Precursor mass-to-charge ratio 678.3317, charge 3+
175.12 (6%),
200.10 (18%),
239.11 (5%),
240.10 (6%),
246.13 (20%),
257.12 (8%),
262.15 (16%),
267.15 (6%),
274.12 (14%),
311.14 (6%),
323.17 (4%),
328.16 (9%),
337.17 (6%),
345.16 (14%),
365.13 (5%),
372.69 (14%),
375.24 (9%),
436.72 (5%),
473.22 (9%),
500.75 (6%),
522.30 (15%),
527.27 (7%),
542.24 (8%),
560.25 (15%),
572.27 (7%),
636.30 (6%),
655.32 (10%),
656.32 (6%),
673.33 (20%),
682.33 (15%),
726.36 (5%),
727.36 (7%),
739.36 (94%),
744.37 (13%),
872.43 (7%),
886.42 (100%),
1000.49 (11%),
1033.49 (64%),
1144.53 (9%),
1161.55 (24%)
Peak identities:
  175.12 y1 +R
  262.15 y2 +S
  375.24 y3 +I
  522.30 y4 +F
  682.33 y5 +C[+57.0215]
  739.36 y6 +G
  886.42 y7 +F
  1033.49 y8 +F
  1161.55 y9 +Q
  274.12 b2 +C[+57.0215]L
  345.16 b3 +A
  473.22 b4 +Q
  560.25 b5 +S
  673.33 b6 +L
  744.37 b7 +A
  872.43 b8 +Q
  1000.49 b9 +Q
  1144.53 y9-NH3
  572.27 y9-H2O++
  636.30 y10-H2O++
  542.24 b5-H2O
  655.32 b6-H2O
  726.36 b7-H2O
  246.13 a2
  200.10 int. AQ
  257.12 int. QQ
  328.16 int. AQQ
  365.13 int. FGC[+57.0215]
Ranked matches:
1) C[+57.0215]LAQSLAQQFFGC[+57.0215]FISR, probability 99%
Modified residues: carbamidomethylation on C1 and carbamidomethylation on C13
Intensity explained: 88%
Source protein: Transcription initiation factor TFIID subunit 2 (TAF2, Q6P1X5)
Species: Homo sapiens
Precursor neutral mass: 2031.973 Da
Stretches of unproven order: C1-L2

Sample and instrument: The specimen is from Homo sapiens. The enzyme used for digestion was trypsin. Fragmentation method: HCD.